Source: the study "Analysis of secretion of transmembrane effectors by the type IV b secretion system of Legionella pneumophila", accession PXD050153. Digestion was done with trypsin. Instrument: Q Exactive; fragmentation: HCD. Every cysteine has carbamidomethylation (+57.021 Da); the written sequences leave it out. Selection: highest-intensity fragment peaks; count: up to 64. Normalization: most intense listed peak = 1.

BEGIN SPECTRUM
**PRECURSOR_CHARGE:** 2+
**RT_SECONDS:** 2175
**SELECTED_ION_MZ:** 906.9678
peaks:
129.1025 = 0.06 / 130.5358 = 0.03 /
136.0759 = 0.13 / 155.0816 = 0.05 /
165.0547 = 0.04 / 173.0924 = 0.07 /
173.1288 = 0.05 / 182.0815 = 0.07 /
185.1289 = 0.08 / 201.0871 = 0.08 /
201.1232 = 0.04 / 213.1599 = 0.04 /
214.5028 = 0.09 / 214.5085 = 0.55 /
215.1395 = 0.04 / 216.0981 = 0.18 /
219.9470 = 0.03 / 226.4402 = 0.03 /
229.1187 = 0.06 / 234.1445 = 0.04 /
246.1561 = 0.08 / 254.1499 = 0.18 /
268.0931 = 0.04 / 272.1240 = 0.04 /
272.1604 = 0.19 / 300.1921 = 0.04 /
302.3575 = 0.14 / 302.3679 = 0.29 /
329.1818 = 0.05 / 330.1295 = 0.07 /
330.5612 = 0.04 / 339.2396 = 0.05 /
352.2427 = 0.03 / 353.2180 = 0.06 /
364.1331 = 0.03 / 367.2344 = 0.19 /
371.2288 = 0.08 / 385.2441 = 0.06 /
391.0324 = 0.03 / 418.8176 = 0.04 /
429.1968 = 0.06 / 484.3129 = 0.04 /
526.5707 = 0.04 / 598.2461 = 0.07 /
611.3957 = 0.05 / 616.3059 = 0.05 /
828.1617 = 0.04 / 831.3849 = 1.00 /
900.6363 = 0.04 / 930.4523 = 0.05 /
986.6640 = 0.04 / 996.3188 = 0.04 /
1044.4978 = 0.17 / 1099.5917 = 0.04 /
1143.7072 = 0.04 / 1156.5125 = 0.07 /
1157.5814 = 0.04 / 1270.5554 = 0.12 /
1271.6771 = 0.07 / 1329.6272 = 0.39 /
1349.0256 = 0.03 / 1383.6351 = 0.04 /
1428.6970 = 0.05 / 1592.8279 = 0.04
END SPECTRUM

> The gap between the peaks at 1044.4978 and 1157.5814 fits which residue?
Gap 113.0836: leucine or isoleucine (L/I), residue mass 113.0841.

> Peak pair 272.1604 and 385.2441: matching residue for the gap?
For a gap of 113.0837, the match is leucine or isoleucine (L/I), with residue mass 113.0841.

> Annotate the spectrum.
234.1445 [y2+], 831.3849 [y8+], 930.4523 [y9+], 1044.4978 [y10+], 1157.5814 [y11+], 1329.6272 [y13+], 1428.6970 [y14+], 185.1289 [b2+], 272.1604 [b3+], 385.2441 [b4+], 484.3129 [b5+], 129.1025 [y1-H2O+], 254.1499 [b3-H2O+], 367.2344 [b4-H2O+], 155.0816 [internal PG], 173.0924 [internal EA-CO], 173.1288 [internal LS-CO], 201.0871 [internal EA], 201.1232 [internal LS], 213.1599 [internal IV], 229.1187 [internal DI], 272.1240 [internal VGD], 300.1921 [internal SIV], 598.2461 [internal PGQEAD]

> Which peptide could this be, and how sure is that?
ALSIVGDINVPGQEADSK
Conf.: 0.99

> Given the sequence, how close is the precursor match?
The calculated value is m/z 906.9705, and the resulting error is -3.0 ppm.

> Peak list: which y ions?
y2, y8, y9, y10, y11, y13 and y14.

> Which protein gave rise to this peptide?
Protein SdeD (NCTC12000_02725, A0A378K6X7), residues 265 to 282; the same sequence is also encoded elsewhere (other genes: 1).